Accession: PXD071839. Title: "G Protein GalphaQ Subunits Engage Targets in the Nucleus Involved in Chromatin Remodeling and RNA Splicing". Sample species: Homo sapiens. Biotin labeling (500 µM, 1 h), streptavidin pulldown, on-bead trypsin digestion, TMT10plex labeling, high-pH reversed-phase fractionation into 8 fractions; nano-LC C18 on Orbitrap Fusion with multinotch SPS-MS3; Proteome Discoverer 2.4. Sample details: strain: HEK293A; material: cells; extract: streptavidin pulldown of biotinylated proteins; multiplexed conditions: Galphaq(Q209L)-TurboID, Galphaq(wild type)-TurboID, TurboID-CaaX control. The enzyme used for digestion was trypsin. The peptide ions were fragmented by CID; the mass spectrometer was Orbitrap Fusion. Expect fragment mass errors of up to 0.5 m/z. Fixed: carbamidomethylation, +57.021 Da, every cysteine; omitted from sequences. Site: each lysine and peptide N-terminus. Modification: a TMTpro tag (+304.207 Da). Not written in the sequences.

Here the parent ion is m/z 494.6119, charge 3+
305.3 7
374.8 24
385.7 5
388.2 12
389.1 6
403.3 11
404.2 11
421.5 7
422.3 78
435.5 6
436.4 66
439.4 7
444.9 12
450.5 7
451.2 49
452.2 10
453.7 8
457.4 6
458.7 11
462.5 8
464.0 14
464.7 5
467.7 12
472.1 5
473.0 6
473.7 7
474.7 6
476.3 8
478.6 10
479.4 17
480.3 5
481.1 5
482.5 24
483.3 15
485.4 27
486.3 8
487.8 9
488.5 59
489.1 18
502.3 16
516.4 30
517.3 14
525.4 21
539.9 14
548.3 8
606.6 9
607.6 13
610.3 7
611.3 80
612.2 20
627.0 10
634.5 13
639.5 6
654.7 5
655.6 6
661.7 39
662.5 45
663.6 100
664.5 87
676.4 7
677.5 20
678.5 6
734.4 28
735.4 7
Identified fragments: y1 +K at 451.2 | y2 +C at 611.3 | y3²⁺ +H at 374.8 | y4²⁺ +G at 403.3 | y6²⁺ +IC at 539.9 | b1 +V at 404.2 | b4 +ICG at 734.4 | b5²⁺ +H at 436.4 | b6²⁺ +C at 516.4 | y1 iso1 at 452.2 | y2 iso1 at 612.2 | b4 iso1 at 735.4
Rank 1: VICGHCK [firm]
Modifications: only the fixed ones
Molecular formula: C51[13C]14H110N14[15N]4O16S2
Theoretical neutral mass: 1480.8140 Da
Precursor mass error: -0.1 ppm
Matched intensity: 29%
Bond coverage: 5 of 6
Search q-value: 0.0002
Source protein: Type 1 phosphatidylinositol 4,5-bisphosphate 4-phosphatase (PIP4P1, Q86T03)
Taxon: Homo sapiens
Residues the ladder does not order: I2-C3